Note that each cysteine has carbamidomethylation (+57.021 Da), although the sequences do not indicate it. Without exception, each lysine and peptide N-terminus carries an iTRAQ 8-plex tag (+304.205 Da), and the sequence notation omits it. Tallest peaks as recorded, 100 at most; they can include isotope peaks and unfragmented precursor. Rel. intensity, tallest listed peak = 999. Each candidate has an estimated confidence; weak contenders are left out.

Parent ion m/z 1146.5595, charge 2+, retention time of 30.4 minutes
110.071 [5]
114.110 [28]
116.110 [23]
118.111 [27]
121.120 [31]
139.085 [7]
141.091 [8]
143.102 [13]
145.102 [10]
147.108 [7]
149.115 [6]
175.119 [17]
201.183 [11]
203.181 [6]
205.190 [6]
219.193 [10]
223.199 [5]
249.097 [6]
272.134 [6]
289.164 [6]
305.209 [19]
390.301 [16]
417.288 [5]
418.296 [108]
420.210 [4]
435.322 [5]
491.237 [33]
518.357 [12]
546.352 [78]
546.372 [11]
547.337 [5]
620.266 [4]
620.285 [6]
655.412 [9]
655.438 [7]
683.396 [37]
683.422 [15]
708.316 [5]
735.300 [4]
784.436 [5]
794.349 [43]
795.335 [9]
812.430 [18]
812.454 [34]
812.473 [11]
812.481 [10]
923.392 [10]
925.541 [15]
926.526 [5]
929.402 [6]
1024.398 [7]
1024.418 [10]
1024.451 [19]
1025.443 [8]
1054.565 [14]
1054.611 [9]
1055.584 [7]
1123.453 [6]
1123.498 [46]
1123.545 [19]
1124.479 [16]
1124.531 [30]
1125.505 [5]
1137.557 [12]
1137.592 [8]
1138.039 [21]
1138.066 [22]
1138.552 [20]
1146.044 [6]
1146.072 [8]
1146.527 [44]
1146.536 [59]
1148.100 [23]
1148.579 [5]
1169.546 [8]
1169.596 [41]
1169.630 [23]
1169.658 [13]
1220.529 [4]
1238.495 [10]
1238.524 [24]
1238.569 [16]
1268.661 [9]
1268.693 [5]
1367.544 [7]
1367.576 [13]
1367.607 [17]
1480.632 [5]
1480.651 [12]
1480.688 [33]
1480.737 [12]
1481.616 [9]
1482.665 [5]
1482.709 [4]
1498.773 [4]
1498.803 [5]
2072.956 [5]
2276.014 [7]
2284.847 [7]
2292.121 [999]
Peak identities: 175.119: y1; 289.164: y2; 491.237: y4; 620.285: y5; 794.349: y7; 923.392: y8; 1024.451: y9; 1123.498: y10; 1238.524: y11; 1367.576: y12; 1480.651: y13; 418.296: b1; 546.352: b2; 683.422: b3; 812.454: b4; 925.541: b5; 1054.565: b6; 1169.596: b7; 1268.661: b8; 1498.773: b10; 272.134: y2-NH3; 1220.529: y11-H2O; 929.402: y16-NH3++; 1480.737: b10-H2O; 390.301: a1; 518.357: a2; 655.412: a3; 1137.557: p-H2O++; 1138.039: p-NH3++; 110.071: H immonium; 305.209: tag ion; 114.110: tag reporter; 116.110: tag reporter; 118.111: tag reporter; 121.120: tag reporter; 1138.066: p-H2O++ isotope
Putative peptide: LQHELEDVTESSEAMNR
Confidence: 99%
PTMs: only the fixed ones
Formula: C87[13C]7H154N27[15N]O36S
Theoretical neutral mass: 2291.1006 Da
Error: +1.7 ppm
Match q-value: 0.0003
Organism: Felis catus
Measured neutral mass: 2291.104 Da
Residues the ladder does not order: A14-M15

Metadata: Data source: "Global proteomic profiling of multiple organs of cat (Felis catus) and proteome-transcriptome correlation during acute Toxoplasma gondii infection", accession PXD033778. The sample under study is from Felis catus. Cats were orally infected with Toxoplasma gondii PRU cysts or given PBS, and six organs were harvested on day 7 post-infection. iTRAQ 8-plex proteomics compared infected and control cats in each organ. The protease here was trypsin. Acquisition was done on TripleTOF 5600.